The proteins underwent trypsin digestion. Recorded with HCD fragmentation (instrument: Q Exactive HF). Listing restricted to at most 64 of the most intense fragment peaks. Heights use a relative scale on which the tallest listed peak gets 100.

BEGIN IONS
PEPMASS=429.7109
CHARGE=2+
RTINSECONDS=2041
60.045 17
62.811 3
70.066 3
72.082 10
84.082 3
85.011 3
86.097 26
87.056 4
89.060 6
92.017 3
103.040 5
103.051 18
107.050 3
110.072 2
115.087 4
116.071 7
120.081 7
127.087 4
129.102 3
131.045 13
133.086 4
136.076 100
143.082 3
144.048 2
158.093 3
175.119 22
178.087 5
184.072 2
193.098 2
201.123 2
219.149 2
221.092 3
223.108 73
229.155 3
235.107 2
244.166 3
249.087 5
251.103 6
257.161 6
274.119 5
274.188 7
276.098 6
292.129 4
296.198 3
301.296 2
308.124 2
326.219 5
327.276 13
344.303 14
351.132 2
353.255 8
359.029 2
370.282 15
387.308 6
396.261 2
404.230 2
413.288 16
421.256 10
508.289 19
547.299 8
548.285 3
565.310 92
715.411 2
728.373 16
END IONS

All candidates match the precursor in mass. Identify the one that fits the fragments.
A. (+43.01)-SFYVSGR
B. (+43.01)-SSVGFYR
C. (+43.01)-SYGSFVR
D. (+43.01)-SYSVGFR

Option C: (+43.01)-SYGSFVR. The matched b and y ions number 3 for A, 3 for B, 8 for C and 4 for D.

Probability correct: 0.90
Identified fragments: 60.045 (S immonium) | 72.082 (V immonium) | 103.051 (a1) | 120.081 (F immonium) | 131.045 (b1) | 136.076 (Y immonium) | 158.093 (y1-NH3) | 175.119 (y1) | 193.098 (internal-YG-CO) | 221.092 (internal-YG) | 235.107 (internal-SF) | 257.161 (y2-NH3) | 274.119 (internal-GSF-H2O) | 274.188 (y2) | 276.098 (b2-H2O) | 292.129 (internal-GSF) | 308.124 (internal-YGS) | 351.132 (b3) | 404.230 (y3-NH3) | 421.256 (y3) | 508.289 (y4) | 547.299 (y5-H2O) | 548.285 (y5-NH3) | 565.310 (y5) | 728.373 (y6)